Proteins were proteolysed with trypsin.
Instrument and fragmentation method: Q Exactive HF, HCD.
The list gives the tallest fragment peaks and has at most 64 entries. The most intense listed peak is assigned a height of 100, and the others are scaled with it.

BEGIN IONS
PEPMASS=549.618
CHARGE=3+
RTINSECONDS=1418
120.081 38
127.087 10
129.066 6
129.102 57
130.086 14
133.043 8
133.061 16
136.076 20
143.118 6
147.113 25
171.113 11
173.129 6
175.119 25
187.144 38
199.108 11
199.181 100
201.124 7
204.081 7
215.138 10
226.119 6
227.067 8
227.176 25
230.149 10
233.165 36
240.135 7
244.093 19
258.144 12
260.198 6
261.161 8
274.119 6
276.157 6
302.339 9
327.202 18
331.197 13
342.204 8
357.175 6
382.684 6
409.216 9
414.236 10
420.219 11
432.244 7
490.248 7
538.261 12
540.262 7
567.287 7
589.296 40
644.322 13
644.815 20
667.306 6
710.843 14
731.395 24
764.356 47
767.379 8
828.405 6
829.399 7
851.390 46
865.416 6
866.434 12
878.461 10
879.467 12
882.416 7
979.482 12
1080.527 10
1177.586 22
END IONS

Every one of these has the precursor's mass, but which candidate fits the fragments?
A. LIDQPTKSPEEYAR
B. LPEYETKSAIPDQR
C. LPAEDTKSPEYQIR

Answer: A

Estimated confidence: almost certain, 99%
Matched peaks:
m/z 136.076: imm. Y
m/z 171.113: internal PT-CO
m/z 175.119: y_1+
m/z 199.108: internal PT
m/z 199.181: a_2+
m/z 226.119: internal QP
m/z 227.176: b_2+
m/z 230.149: internal TK
m/z 244.093: internal DQ
m/z 327.202: internal PTK
m/z 342.204: b_3+
m/z 357.175: internal IDQ
m/z 382.684: y_6++
m/z 409.216: y_3+
m/z 414.236: internal PTKS
m/z 490.248: y_8++
m/z 538.261: y_4+
m/z 589.296: y_10++
m/z 644.322: y_11-H2O++
m/z 644.815: y_11-NH3++
m/z 667.306: y_5+
m/z 710.843: y_12++
m/z 764.356: y_6+
m/z 767.379: y_13++
m/z 851.390: y_7+
m/z 979.482: y_8+
m/z 1080.527: y_9+
m/z 1177.586: y_10+